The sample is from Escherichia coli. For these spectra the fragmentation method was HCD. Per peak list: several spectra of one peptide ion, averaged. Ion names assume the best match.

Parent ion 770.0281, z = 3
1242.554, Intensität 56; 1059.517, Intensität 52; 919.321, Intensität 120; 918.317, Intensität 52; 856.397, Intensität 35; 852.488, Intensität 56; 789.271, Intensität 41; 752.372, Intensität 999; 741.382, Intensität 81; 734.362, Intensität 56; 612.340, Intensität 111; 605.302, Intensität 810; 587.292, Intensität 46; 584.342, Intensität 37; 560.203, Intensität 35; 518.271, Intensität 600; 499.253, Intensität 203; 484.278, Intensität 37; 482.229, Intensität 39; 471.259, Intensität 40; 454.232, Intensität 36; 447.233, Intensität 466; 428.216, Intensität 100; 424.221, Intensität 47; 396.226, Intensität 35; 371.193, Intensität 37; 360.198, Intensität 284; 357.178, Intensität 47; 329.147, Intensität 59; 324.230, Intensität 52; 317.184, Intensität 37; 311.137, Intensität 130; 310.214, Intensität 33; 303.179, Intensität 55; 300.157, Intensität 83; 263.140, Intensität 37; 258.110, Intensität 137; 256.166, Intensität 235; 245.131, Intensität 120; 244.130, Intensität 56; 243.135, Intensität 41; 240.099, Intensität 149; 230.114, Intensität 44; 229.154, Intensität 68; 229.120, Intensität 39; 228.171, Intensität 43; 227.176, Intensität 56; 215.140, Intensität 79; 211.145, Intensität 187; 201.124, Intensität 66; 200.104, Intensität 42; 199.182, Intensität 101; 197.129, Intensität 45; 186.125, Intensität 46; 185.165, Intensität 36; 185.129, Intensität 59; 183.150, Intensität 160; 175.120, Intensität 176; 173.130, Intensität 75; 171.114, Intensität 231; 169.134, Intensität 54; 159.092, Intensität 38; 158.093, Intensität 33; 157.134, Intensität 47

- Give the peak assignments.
  - 752.372: y8
- 605.302: y7
- 518.271: y6
- 447.233: y5
- 360.198: y4
- 171.114: b2
- 499.253: b5
- 211.145: int PL
- 175.120: y1
- 183.150: int PL-CO
- 240.099: int EQ-H2O
- 258.110: int EQ
- 311.137: int EQA-H2O
- 612.340: b6
- 199.182: int LI-CO
- 428.216: b4
- 300.157: b3
- 741.382: b7
- 215.140: int LE-CO
- 201.124: int VE-CO
- 185.129: int AL
- 329.147: int EQA
- 734.362: y8-H2O
- 227.176: int LI
- 303.179: y3
- 324.230: int PLI
- 357.178: int VEQ
- 157.134: int AL-CO
- 587.292: y7-H2O
- 230.114: int EQ-CO
- 200.104: int QA
- 243.135: int LE
- 471.259: a5
- 482.229: b5-NH3
- 229.120: int VE
- 584.342: a6
- 158.093: y1-NH3

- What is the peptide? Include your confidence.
  AVEQALEDNC[+57.0215]PLICFSASGGAR 99%

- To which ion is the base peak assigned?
  The m/z 752.372 peak is y8, meaning the last 8 residues (FSASGGAR), charge 1+.

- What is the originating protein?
  Acetyl-coenzyme A carboxylase carboxyl transferase subunit beta (accD, P0A9Q5), residues 145 to 166.